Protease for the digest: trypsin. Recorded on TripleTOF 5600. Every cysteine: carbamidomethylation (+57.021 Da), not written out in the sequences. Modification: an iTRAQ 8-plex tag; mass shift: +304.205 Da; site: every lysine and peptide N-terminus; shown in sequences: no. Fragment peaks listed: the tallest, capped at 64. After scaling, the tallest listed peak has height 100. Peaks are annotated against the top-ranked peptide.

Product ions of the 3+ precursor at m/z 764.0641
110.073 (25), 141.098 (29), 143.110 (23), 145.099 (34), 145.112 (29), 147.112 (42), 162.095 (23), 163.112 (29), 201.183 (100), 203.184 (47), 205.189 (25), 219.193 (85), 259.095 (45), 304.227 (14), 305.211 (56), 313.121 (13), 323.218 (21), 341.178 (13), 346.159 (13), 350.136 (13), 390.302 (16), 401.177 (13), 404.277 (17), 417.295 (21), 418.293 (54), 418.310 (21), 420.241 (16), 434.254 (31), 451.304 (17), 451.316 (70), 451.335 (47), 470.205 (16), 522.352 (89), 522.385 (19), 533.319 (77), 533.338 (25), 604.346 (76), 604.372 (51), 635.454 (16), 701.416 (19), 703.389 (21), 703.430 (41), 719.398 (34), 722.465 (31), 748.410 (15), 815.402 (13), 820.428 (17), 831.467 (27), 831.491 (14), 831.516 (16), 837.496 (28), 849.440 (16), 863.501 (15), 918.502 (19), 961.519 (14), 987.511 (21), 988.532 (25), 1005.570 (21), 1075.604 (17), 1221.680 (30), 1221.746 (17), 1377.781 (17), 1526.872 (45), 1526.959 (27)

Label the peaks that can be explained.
{"451.316": "y1 +K", "522.352": "y2 +A", "722.465": "y4 +SI", "837.496": "y5 +D", "418.293": "b1 +L", "533.319": "b2 +N(+0.98)", "604.372": "b3 +A", "703.430": "b4 +V", "831.491": "b5 +Q", "918.502": "b6 +S", "1005.570": "b7 +S", "988.532": "b7-NH3", "390.302": "a1", "350.136": "int SFD", "305.211": "cleaved tag"}

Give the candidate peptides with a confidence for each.
LN(+0.98)AVQSSFDDADSIAK (almost certain)

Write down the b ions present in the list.
b1, b2, b3, b4, b5, b6 and b7.

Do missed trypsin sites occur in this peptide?
No missed sites.